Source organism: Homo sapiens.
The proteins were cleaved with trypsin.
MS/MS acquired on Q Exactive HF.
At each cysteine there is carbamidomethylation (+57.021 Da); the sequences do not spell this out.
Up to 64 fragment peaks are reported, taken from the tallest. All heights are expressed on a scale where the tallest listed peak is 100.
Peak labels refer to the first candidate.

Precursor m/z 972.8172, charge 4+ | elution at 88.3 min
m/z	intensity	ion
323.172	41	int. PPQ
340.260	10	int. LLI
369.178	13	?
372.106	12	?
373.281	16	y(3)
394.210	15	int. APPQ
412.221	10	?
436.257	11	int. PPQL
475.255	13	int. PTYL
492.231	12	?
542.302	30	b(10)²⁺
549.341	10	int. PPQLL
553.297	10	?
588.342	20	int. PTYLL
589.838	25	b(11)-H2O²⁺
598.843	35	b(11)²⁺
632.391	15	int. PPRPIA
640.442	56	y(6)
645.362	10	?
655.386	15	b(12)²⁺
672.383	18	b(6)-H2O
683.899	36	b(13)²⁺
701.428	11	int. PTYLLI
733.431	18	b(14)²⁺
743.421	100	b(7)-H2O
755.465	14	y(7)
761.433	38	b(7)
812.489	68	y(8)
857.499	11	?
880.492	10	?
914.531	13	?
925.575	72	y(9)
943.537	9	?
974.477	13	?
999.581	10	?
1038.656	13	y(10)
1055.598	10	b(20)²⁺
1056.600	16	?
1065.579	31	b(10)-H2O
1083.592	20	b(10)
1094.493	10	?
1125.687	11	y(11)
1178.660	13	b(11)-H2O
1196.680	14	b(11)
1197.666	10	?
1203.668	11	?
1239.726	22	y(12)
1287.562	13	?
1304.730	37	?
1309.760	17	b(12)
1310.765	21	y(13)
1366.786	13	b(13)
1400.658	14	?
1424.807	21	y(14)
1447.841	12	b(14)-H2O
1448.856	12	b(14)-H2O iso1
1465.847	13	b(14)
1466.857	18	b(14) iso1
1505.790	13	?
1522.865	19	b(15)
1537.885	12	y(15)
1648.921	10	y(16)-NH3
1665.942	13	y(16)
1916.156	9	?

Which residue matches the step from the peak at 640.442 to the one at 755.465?
The interval measures 115.023 and matches aspartate (D), residue mass 115.027.

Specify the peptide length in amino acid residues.
Number of residues: 37.

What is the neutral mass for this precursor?
It is 3887.240 Da, since (m/z − 1.00728) × 4 gives that value.

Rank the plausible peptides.
1. EPPRPIAPPQLLGVGPTYLLIQLNANSIIGDGPIILK | 99%

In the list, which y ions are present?
y3, y6, y7, y8, y9, y10, y11, y12, y13, y14, y15 and y16.

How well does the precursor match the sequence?
Theoretical m/z 972.8145; mass error +2.8 ppm.

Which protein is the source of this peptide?
Receptor-type tyrosine-protein phosphatase kappa (PTPRK, Q15262), residues 290 to 326.

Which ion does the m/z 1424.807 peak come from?
For m/z 1424.807, the assignment is y(14): the last 14 residues (NANSIIGDGPIILK), charge 1+.